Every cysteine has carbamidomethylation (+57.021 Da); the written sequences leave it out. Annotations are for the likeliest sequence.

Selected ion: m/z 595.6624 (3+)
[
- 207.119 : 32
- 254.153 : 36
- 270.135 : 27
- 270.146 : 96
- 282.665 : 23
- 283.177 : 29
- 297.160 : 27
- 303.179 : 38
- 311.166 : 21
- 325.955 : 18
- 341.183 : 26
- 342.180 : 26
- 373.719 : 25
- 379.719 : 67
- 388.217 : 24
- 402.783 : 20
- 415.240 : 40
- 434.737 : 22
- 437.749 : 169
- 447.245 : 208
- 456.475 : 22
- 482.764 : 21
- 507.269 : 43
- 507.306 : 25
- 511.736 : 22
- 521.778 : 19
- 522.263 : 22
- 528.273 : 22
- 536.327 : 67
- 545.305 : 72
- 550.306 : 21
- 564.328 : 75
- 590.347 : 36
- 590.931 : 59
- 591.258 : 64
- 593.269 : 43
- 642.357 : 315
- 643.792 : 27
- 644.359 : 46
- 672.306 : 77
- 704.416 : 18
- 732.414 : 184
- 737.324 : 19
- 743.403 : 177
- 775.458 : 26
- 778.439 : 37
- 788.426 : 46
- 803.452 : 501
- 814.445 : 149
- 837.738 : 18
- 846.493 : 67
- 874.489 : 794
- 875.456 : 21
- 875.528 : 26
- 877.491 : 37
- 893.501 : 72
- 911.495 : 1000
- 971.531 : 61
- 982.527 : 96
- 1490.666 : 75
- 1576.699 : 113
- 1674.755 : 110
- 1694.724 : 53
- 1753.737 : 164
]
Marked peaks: 270.146: int PAT, 282.665: b6++, 303.179: y2, 341.183: int APAT, 437.749: b10++, 447.245: b5-H2O, 482.764: y9-H2O++, 507.306: int PRPGV, 528.273: y4-NH3, 536.327: a6, 545.305: y4, 564.328: b6, 642.357: y5, 644.359: b7-NH3, 704.416: a8, 732.414: b8, 743.403: y6, 775.458: a9, 803.452: b9, 814.445: y7, 846.493: a10, 874.489: b10, 911.495: y8, 971.531: b11, 982.527: y9
Assignment: GPRPGVPAAAPATPEIQR
Match confidence: high, 98%
Mods: none
Formula: C78H129N25O23
Theoretical neutral mass: 1783.9693 Da
Precursor mass error: -2.2 ppm
Explained intensity: 72%
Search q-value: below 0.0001
Species: Caulobacter vibrioides
Order taken from the database: G1-V6, P7-A8, E15-I16, Q17-R18

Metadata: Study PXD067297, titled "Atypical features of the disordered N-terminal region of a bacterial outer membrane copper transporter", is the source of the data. This sample is of Caulobacter vibrioides NA1000 origin. Recorded for this sample: strain: NA1000; medium: PYE. Enzymatic digestion was performed using trypsin. Acquisition was done on timsTOF Pro.